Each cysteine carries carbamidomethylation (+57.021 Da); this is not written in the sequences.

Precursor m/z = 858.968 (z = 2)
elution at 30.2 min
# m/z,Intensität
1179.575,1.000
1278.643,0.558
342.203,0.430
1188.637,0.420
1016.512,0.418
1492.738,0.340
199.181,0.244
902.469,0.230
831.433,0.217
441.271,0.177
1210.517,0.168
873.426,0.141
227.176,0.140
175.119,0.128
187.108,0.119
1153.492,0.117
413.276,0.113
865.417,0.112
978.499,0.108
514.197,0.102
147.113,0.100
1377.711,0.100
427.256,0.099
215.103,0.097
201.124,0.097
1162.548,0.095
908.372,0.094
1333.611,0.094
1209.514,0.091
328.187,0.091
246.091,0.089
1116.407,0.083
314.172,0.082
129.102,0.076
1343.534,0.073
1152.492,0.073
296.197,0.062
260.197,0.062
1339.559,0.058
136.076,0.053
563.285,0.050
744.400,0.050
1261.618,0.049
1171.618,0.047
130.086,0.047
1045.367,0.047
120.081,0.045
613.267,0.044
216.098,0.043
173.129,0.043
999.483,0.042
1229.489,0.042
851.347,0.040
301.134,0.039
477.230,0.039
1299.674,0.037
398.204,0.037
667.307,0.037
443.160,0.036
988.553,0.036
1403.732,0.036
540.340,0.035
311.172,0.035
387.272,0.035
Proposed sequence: LSLSQPILSQQNNFK
Conf.: fairly high
Runners-up: none
Mods: none | Formula: C76H125N21O24 | Monoisotopic mass: 1715.9206 Da | Source protein: Centrosomal protein of 295 kDa (CEP295, Q9C0D2) | Position in protein: 937-951 | Species: Homo sapiens | Neutral mass: 1715.921 Da | Stretches of unproven order: L1-S2, S4-Q5, P6-I7, S9-F14
Peaks accounted for:
- 147.113: y1
- 865.417: y7
- 978.499: y8
- 1188.637: y10
- 1403.732: y12
- 201.124: b2
- 129.102: y1-H2O
- 130.086: y1-NH3
- 1171.618: y10-NH3
- 1299.674: y11-NH3
- 296.197: b3-H2O
- 173.129: a2
- 120.081: immonium F
Looks chimeric with: DVESCHDMAALNILK, 2+, precursor 858.41. Ions: b2 215.103, y2 260.197, y9 988.553, b9 1045.367, b10 1116.407, b11 1229.489, b12 1343.534

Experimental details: The sample is from Homo sapiens. Sample conditions: material: stress granule immunoprecipitate; genotype: FUS P525L; treatment: anti-GFP pull-down (GFP-G3BP1); stress: sodium arsenite 0.5 mM. Proteins were subjected to digestion with trypsin. The instrument in this experiment was Orbitrap Exploris 480; ions were fragmented by HCD.